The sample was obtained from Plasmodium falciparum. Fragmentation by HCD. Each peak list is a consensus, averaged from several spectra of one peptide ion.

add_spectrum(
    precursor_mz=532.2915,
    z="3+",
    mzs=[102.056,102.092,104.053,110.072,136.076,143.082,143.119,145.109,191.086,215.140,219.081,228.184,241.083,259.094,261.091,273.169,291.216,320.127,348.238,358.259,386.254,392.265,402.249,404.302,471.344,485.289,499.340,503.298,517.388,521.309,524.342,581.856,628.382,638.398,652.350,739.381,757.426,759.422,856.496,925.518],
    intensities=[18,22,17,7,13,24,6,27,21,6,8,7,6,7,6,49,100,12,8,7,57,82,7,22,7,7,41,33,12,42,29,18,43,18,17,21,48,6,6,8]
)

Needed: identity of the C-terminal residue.
Lysine (K).

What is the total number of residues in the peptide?
Residues: 11.

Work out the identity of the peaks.
102.056 -> imm(E), 104.053 -> imm(M), 145.109 -> cleaved tag, 191.086 -> int SM-CO, 219.081 -> int SM, 241.083 -> int EE-H2O, 259.094 -> int EE, 261.091 -> int ME, 273.169 -> b1, 291.216 -> y1, 358.259 -> a2, 386.254 -> b2, 392.265 -> y2, 471.344 -> a3, 499.340 -> b3, 503.298 -> y3-H2O, 521.309 -> y3, 628.382 -> b4, 652.350 -> y4, 739.381 -> y5, 757.426 -> b5, 856.496 -> b6, 925.518 -> b7-H2O

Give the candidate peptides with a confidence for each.
[iTRAQ4plex]-QIIEEVSMETK[iTRAQ4plex] (0.99)

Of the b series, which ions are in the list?
b1, b2, b3, b4, b5 and b6.

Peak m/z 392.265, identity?
The peak at m/z 392.265 is y2: the last 2 residues (TK), charge 1+.